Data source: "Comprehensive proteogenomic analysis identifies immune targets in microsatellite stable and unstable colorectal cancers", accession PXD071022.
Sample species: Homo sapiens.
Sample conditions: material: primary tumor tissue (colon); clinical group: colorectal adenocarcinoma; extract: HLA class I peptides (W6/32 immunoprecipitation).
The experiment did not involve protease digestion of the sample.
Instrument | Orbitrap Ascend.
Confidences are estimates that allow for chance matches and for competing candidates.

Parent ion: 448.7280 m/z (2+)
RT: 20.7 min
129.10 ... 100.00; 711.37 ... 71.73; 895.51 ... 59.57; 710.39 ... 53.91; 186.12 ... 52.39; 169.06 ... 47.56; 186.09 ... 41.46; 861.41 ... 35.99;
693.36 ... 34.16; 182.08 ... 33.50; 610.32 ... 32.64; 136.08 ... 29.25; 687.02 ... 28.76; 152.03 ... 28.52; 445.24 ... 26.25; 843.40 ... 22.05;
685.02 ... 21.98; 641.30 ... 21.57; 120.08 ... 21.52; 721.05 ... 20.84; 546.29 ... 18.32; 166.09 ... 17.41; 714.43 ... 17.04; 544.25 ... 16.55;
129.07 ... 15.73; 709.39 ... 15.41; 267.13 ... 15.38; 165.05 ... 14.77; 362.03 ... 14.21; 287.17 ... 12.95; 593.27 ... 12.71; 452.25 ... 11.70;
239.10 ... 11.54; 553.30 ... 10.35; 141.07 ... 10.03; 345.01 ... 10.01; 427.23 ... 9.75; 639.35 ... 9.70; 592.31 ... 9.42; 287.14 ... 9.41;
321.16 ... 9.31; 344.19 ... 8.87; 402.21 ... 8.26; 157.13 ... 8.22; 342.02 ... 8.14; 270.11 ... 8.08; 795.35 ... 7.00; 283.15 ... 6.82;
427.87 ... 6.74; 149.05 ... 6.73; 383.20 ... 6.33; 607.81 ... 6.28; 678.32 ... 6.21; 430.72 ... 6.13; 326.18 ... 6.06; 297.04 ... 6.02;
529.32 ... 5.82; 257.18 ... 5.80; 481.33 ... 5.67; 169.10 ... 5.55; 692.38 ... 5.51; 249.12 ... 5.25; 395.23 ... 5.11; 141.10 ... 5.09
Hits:
1. GQTGTGKTF (0.99)
Elemental formula: C38H61N11O14
Share of listed intensity explained: 30%
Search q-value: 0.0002
Residues whose order the peaks leave open: G1-Q2
Fragment ions: 711.37 y7; 169.06 b2-NH3; 186.09 b2; 693.36 y7-H2O; 610.32 y6; 120.08 imm(F); 166.09 y1; 267.13 y2; 287.17 internal-TGK; 452.25 y4; 553.30 y5; 592.31 y6-H2O; 287.14 b3; 344.19 internal-GTGK; 270.11 b3-NH3; 249.12 y2-H2O; 395.23 y3